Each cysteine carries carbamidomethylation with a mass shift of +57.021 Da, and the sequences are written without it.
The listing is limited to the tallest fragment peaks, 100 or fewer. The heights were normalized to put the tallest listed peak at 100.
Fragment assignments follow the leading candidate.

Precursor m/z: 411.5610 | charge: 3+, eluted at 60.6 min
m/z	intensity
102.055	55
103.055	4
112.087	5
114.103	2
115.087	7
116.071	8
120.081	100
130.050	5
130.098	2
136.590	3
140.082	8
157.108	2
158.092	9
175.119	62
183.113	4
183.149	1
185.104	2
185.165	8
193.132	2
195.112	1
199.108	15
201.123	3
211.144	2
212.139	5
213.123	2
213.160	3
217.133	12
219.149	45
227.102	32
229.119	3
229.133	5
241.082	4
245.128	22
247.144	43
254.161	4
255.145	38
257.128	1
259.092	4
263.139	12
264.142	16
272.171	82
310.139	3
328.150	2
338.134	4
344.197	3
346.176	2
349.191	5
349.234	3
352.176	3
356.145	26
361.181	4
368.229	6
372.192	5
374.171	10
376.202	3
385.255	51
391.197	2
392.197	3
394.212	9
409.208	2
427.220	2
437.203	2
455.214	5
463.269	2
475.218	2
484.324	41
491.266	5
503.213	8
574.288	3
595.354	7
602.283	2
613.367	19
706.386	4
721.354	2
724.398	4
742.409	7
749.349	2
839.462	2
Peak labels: {"y1": 175.12, "y2": 272.17, "y2(2+)": 136.59, "y3": 385.26, "y3(2+)": 193.13, "y4": 484.32, "y5": 613.37, "y6": 742.41, "y7": 839.46, "b2": 247.14, "b3": 394.21, "b4": 491.27, "b6": 749.35, "y1-H2O": 157.11, "y1-NH3": 158.09, "y2-H2O": 254.16, "y2-NH3": 255.15, "y3-NH3": 368.23, "y5-H2O": 595.35, "y6-H2O": 724.40, "b2-H2O": 229.13, "b3-H2O": 376.20, "a2": 219.15, "a4": 463.27, "a6": 721.35, "int(LP-CO)": 183.15, "int(VL-CO)": 185.17, "int(PE-CO)": 199.11, "int(EV-CO)": 201.12, "int(LP)": 211.14, "int(VL)": 213.16, "int(FP-CO)": 217.13, "int(PE)": 227.10, "int(EV)": 229.12, "int(EE-H2O)": 241.08, "int(FP)": 245.13, "int(EE)": 259.09, "int(PEE-H2O)": 338.13, "int(VFP)": 344.20, "int(PEE)": 356.15, "int(FPE)": 374.17, "int(PEEV)": 455.21, "int(FPEE)": 503.21, "imm(E)": 102.06, "imm(R-NH3)": 112.09, "imm(F)": 120.08}
Suggested sequence: FVFPEEVLPR
ID confidence: secure, 99%
Molecular formula: C60H89N13O15
Calculated monoisotopic mass: 1231.6601 Da
Mass error: +0.9 ppm
Intensity explained: 86%
Bonds covered: 8 of 9

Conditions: Sample source (organism): Synechococcus elongatus PCC 7942 = FACHB-805. Sample conditions: strain: PCC 7942; material: isolated thylakoid membranes; genotype: wild type; medium: BG11; treatment: growth light (40 µmol photons m-2 s-1); time: 14 days. Proteins were cut into peptides with trypsin. Measured on Q Exactive.